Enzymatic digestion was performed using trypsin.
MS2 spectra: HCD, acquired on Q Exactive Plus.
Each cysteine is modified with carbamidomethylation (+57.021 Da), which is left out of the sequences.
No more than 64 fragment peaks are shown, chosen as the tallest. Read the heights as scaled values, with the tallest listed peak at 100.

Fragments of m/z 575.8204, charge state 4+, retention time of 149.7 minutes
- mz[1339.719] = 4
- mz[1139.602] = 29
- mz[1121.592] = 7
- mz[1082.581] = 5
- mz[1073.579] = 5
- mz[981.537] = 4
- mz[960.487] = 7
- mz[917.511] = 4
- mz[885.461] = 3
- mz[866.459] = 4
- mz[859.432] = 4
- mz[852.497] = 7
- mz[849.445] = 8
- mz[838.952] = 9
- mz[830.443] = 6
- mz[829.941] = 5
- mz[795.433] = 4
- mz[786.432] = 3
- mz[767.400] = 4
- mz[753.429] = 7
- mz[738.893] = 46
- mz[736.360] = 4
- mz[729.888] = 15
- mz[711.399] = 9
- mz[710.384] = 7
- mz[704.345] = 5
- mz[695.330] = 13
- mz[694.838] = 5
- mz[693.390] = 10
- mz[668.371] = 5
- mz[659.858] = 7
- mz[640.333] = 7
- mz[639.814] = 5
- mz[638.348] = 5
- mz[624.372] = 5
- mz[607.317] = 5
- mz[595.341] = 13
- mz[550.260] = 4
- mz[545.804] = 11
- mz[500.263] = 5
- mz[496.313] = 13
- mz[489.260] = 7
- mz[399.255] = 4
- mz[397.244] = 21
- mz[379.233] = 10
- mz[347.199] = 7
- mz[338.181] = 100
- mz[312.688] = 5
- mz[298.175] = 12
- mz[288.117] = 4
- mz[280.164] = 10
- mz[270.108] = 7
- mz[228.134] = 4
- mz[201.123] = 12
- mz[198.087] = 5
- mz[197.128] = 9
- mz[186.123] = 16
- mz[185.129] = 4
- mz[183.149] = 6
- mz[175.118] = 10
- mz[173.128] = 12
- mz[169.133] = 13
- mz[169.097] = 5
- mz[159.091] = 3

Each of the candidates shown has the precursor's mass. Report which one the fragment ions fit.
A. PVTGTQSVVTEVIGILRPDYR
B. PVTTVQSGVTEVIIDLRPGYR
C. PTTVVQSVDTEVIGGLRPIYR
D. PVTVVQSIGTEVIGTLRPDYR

Answer: D

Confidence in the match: near certain, 99%
Peaks accounted for: y1 175.12 | y2 338.18 | y4 550.26 | y8(2+) 489.26 | y9(2+) 545.80 | y10(2+) 595.34 | y11(2+) 659.86 | y12(2+) 710.38 | y13(2+) 738.89 | y14(2+) 795.43 | y15(2+) 838.95 | y18(3+) 668.37 | b2 197.13 | b3 298.18 | b4 397.24 | b5 496.31 | b6 624.37 | b7 711.40 | y8-NH3 960.49 | y9-NH3 1073.58 | y13-H2O(2+) 729.89 | y14-H2O(2+) 786.43 | y15-H2O(2+) 829.94 | y15-NH3(2+) 830.44 | b3-H2O 280.16 | b4-H2O 379.23 | b7-H2O 693.39 | a2 169.13 | internal VT-CO 173.13 | internal VT 201.12 | internal VQ 228.13 | internal GTE-H2O 270.11 | internal GTE 288.12